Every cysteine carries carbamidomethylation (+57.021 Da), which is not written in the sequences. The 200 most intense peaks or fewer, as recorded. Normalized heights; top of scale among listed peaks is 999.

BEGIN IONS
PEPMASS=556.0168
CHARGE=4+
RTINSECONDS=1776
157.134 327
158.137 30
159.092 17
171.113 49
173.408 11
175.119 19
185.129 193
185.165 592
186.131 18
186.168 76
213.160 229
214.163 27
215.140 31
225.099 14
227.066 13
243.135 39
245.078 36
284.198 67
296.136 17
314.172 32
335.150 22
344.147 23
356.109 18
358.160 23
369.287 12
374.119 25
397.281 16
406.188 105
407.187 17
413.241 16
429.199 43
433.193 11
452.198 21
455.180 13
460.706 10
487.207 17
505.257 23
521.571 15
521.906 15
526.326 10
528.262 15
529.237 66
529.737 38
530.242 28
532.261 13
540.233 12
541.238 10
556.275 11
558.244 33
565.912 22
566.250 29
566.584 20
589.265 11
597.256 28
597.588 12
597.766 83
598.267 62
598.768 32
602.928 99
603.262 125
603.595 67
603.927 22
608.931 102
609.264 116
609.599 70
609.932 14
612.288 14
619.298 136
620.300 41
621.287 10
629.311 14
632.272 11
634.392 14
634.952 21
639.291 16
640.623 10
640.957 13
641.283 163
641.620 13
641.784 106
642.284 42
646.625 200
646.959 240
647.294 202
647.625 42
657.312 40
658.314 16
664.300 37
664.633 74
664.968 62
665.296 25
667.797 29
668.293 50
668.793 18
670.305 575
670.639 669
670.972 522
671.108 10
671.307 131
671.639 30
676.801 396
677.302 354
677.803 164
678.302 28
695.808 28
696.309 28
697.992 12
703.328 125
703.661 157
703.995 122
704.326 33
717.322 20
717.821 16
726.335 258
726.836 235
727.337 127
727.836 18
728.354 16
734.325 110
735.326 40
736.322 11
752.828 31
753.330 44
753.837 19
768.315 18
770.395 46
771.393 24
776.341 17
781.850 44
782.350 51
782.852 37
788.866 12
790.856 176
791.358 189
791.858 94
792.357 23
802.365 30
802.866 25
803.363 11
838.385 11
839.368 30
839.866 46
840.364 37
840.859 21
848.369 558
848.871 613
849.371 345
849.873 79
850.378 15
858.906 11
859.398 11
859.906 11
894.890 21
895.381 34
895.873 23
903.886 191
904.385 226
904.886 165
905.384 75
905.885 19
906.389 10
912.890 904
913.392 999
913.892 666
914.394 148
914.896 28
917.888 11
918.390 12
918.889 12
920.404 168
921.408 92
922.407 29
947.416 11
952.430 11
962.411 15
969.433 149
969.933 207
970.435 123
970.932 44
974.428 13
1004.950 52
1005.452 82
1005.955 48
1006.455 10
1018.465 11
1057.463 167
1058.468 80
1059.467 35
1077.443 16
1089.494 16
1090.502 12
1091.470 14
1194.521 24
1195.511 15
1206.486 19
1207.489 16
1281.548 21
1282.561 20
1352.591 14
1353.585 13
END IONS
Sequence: IVALEDEVASHHWDNVACR
Est. probability: 99%
Formula: C95H145N29O31S
Share of listed intensity explained: 91%
Bonds covered: 18 of 18
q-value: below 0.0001
Species: Ferrimicrobium acidiphilum
Precursor neutral mass: 2220.038 Da
Residues the ladder does not order: none
Fragment assignments:
| m/z | ion |
|---|---|
| 175.12 | y1+ |
| 335.15 | y2+ |
| 406.19 | y3+ |
| 505.26 | y4+ |
| 619.30 | y5+ |
| 734.33 | y6+ |
| 920.40 | y7+ |
| 460.71 | y7++ |
| 1057.46 | y8+ |
| 529.24 | y8++ |
| 1194.52 | y9+ |
| 597.77 | y9++ |
| 1281.55 | y10+ |
| 641.28 | y10++ |
| 1352.59 | y11+ |
| 676.80 | y11++ |
| 726.34 | y12++ |
| 790.86 | y13++ |
| 848.37 | y14++ |
| 565.91 | y14+++ |
| 912.89 | y15++ |
| 608.93 | y15+++ |
| 969.43 | y16++ |
| 646.63 | y16+++ |
| 1004.95 | y17++ |
| 670.31 | y17+++ |
| 703.33 | y18+++ |
| 213.16 | b2+ |
| 284.20 | b3+ |
| 397.28 | b4+ |
| 526.33 | b5+ |
| 770.40 | b7+ |
| 858.91 | b15++ |
| 452.20 | y7-NH3++ |
| 632.27 | y10-H2O++ |
| 667.80 | y11-H2O++ |
| 668.29 | y11-NH3++ |
| 717.32 | y12-H2O++ |
| 781.85 | y13-H2O++ |
| 782.35 | y13-NH3++ |
| 839.37 | y14-H2O++ |
| 903.89 | y15-H2O++ |
| 185.17 | a2+ |
| 369.29 | a4+ |
| 157.13 | internal-AL-CO |
| 171.11 | internal-VA |
| 185.13 | internal-AL |
| 215.14 | internal-LE-CO |
| 225.10 | internal-SH |
| 227.07 | internal-ED-H2O |
| 243.14 | internal-LE |
| 245.08 | internal-ED |
| 296.14 | internal-ASH |
| 314.17 | internal-ALE |
| 344.15 | internal-DEV |
| 356.11 | internal-EDE-H2O |
| 358.16 | internal-LED |
| 374.12 | internal-EDE |
| 413.24 | internal-VALE |
| 429.20 | internal-ALED |
| 433.19 | internal-ASHH |
| 487.21 | internal-LEDE |
| 159.09 | imm. W |
| 158.14 | internal-AL-CO iso1 |
| 186.13 | internal-AL iso1 |
| 186.17 | a2+ iso1 |
| 214.16 | b2+ iso1 |
| 407.19 | y3+ iso1 |
| 529.74 | y8++ iso1 |
| 530.24 | y8++ iso2 |
| 566.25 | y14+++ iso1 |
| 566.58 | y14+++ iso2 |
| 598.27 | y9++ iso1 |
| 598.77 | y9++ iso2 |
| 609.26 | y15+++ iso1 |
| 609.60 | y15+++ iso2 |
| 609.93 | y15+++ iso3 |
| 620.30 | y5+ iso1 |
| 641.78 | y10++ iso1 |
| 642.28 | y10++ iso2 |
| 646.96 | y16+++ iso1 |
| 647.29 | y16+++ iso2 |
| 647.63 | y16+++ iso3 |
| 668.79 | y11-NH3++ iso1 |
| 670.64 | y17+++ iso1 |
| 670.97 | y17+++ iso2 |
| 671.31 | y17+++ iso3 |
| 677.30 | y11++ iso1 |
| 677.80 | y11++ iso2 |
| 678.30 | y11++ iso3 |
| 703.66 | y18+++ iso1 |
| 704.00 | y18+++ iso2 |
| 704.33 | y18+++ iso3 |
| 717.82 | y12-H2O++ iso1 |
| 726.84 | y12++ iso1 |
| 727.34 | y12++ iso2 |
| 727.84 | y12++ iso3 |
| 735.33 | y6+ iso1 |
| 771.39 | b7+ iso1 |
| 782.85 | y13-NH3++ iso1 |
| 791.36 | y13++ iso1 |
| 791.86 | y13++ iso2 |
| 792.36 | y13++ iso3 |
| 839.87 | y14-H2O++ iso1 |
| 840.36 | y14-H2O++ iso2 |
| 840.86 | y14-H2O++ iso3 |
| 848.87 | y14++ iso1 |
| 849.37 | y14++ iso2 |
| 849.87 | y14++ iso3 |
| 904.39 | y15-H2O++ iso1 |
| 904.89 | y15-H2O++ iso2 |
| 905.38 | y15-H2O++ iso3 |
| 913.39 | y15++ iso1 |
| 913.89 | y15++ iso2 |
| 914.39 | y15++ iso3 |
| 921.41 | y7+ iso1 |
| 922.41 | y7+ iso2 |
| 969.93 | y16++ iso1 |
| 970.44 | y16++ iso2 |
| 970.93 | y16++ iso3 |
| 1005.45 | y17++ iso1 |
| 1005.96 | y17++ iso2 |
| 1006.46 | y17++ iso3 |
| 1058.47 | y8+ iso1 |
| 1059.47 | y8+ iso2 |
| 1282.56 | y10+ iso1 |
| 1353.59 | y11+ iso1 |

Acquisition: Sample: Ferrimicrobium acidiphilum DSM 19497. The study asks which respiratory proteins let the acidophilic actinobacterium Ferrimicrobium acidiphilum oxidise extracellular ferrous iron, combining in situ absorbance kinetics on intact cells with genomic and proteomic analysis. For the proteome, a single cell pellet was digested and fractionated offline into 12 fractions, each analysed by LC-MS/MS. Protease: trypsin. The instrument in this experiment was Orbitrap Fusion; ions were fragmented by HCD.